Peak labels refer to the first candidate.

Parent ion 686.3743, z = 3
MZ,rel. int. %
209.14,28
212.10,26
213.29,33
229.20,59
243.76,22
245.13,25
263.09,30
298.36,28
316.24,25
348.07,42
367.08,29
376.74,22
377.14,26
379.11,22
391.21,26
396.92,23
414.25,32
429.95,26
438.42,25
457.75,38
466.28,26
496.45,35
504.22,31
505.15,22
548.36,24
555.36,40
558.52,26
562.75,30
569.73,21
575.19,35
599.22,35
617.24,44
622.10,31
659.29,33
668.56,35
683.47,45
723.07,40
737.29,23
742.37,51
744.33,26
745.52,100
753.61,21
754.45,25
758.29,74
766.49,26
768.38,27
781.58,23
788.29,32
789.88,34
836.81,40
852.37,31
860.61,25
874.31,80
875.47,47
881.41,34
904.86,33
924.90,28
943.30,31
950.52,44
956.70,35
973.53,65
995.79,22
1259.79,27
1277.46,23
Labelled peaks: -
Best hit: unidentified
Observed mass: 2056.101 Da

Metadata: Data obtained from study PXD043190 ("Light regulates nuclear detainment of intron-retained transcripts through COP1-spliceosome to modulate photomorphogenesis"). organism=Arabidopsis thaliana. Conditions of this sample: genotype: DCS4 overexpression (Flag tag); treatment: immunoprecipitation bait DCS4 (Flag tag). The peptides result from digestion with trypsin. Recorded with HCD fragmentation (instrument: Orbitrap Fusion). MS2 resolution: low (0.5 m/z tolerance).